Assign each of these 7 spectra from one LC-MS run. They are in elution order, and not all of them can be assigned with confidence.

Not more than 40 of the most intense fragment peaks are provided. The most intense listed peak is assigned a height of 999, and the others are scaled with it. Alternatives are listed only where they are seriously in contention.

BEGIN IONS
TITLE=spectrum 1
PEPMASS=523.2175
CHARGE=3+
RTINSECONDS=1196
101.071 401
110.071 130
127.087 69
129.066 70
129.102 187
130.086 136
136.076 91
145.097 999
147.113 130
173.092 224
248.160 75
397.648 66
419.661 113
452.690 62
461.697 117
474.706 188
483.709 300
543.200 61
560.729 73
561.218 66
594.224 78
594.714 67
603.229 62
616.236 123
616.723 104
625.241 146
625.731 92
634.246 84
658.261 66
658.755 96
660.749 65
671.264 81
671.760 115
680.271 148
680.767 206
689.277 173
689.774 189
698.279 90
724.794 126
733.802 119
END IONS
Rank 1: TAQEGDHGSHVYTK and a calcium ion in place of two protons (+37.947 Da), position not fixed by the fragments
Estimated probability: 40%
Neutral mass: 1566.631 Da
Marked peaks: {"immonium Q": 101.071, "immonium H": 110.071, "y(1)-H2O": 129.102, "y(1)-NH3": 130.086, "immonium Y": 136.076, "a(2)": 145.097, "y(1)": 147.113, "b(2)": 173.092, "y(2)": 248.160, "y(10)-H2O++": 560.729, "y(10)-NH3++": 561.218, "b(12)++": 660.749, "y(12)-H2O++": 689.277, "y(12)-NH3++": 689.774, "y(12)++": 698.279, "y(13)-H2O++": 724.794, "y(13)++": 733.802}

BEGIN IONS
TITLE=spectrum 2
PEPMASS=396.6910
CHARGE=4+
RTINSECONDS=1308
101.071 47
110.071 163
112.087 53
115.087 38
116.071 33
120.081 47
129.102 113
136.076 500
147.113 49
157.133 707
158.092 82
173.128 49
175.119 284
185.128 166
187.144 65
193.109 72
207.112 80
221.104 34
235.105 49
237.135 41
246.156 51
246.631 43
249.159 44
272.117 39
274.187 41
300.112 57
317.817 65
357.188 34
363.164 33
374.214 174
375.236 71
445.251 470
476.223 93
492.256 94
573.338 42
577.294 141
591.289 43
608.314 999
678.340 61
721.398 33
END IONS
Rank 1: no peptide assigned
Neutral mass: 1582.735 Da

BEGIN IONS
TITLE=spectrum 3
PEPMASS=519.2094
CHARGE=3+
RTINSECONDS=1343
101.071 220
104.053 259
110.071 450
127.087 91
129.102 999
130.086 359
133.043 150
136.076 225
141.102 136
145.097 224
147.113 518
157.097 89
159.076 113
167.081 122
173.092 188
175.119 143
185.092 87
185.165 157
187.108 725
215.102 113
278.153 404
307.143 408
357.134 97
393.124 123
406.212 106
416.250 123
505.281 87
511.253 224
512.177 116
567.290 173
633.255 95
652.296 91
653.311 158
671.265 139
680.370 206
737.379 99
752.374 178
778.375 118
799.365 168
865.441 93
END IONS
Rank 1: DVMQGTDEHVVC[+57.0215]K, carrying a calcium ion in place of two protons (+37.947 Da) at an undetermined site
Estimated probability: 40%
Neutral mass: 1554.606 Da
Marked peaks: {"immonium Q": 101.071, "immonium M": 104.053, "immonium H": 110.071, "y(1)-H2O": 129.102, "y(1)-NH3": 130.086, "immonium C(cam)": 133.043, "y(1)": 147.113, "a(2)": 187.108, "b(2)": 215.102, "y(2)": 307.143, "y(3)": 406.212, "y(4)": 505.281, "y(11)++": 671.265}

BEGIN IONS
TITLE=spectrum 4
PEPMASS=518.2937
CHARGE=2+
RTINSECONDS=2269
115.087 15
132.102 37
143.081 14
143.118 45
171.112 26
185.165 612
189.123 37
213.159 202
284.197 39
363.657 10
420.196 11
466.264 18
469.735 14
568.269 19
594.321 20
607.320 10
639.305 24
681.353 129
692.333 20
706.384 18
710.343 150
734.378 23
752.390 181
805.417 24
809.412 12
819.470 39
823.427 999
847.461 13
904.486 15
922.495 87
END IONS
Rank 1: QLLERGYR isolated at M+1
Estimated probability: 60%
Neutral mass: 1034.573 Da (M+1 peak)
Marked peaks: {"b(4)-H2O": 466.264}

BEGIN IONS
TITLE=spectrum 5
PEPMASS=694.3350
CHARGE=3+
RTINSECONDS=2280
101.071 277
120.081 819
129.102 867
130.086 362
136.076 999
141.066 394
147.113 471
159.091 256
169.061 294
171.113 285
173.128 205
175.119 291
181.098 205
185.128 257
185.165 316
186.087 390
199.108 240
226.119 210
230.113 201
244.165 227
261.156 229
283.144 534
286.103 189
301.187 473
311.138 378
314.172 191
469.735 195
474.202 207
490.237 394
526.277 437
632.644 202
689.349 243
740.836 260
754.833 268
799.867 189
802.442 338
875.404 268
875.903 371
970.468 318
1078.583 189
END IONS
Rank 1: ANPTVTLFPPSSEELQANK and a potassium ion in place of a proton (+37.956 Da), position not fixed by the fragments
Estimated probability: 40%
Neutral mass: 2079.983 Da
Marked peaks: {"immonium Q": 101.071, "immonium F": 120.081, "y(1)-H2O": 129.102, "y(1)-NH3": 130.086, "y(1)": 147.113, "b(2)-NH3": 169.061, "b(2)": 186.087, "y(2)": 261.156, "b(3)": 283.144, "y(17)+++": 632.644, "y(13)-NH3++": 740.836}

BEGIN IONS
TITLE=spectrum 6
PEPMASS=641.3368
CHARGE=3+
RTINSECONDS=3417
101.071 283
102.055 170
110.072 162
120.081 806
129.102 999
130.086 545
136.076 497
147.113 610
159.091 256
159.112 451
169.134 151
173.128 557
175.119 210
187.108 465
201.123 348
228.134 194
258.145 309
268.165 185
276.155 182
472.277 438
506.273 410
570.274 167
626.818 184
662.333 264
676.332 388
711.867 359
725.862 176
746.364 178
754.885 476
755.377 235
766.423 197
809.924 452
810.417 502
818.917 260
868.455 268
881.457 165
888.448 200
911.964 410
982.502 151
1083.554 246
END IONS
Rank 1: no confident match
Neutral mass: 1920.989 Da

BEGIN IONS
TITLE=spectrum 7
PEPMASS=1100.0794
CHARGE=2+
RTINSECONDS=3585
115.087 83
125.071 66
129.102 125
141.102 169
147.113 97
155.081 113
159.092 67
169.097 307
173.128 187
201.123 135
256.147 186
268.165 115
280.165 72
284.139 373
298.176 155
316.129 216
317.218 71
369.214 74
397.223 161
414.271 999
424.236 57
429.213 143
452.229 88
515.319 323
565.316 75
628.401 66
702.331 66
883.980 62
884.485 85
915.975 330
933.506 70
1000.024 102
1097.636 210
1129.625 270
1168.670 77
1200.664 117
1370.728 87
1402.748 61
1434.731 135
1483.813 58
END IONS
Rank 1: SLPAPWLSM[+15.9949]APVSW[+31.9898]ITPGLK
Estimated probability: 85%
Species: Homo sapiens
Neutral mass: 2198.144 Da
Marked peaks: {"y(1)-H2O": 129.102, "int PA-CO": 141.102, "y(1)": 147.113, "int PG": 155.081, "immonium W": 159.092, "int PA": 169.097, "a(2)": 173.128, "b(2)": 201.123, "int PW-CO": 256.147, "int APV": 268.165, "b(3)-H2O": 280.165, "int PW": 284.139, "b(3)": 298.176, "y(3)": 317.218, "b(4)": 369.214, "int PWL": 397.223, "y(4)": 414.271, "int PAPW": 452.229, "y(5)": 515.319, "y(10)++": 565.316, "y(6)": 628.401, "int PWLSM[+15.9949]A": 702.331, "y(16)-CH4SO++": 883.980, "y(16)-CH4SO++ iso1": 884.485, "y(16)++": 915.975, "y(8)": 933.506, "y(18)++": 1000.024, "y(10)": 1129.625, "y(11)": 1200.664, "y(13)-CH4SO": 1370.728, "y(13)": 1434.731, "y(14)-CH4SO": 1483.813}

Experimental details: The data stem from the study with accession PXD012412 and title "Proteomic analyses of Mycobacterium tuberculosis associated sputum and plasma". The study covers Mycobacterium tuberculosis and Homo sapiens. The sample: material: blood plasma; extract: FASP tryptic digest. The enzyme used for digestion was trypsin. Measured on Q Exactive (HCD).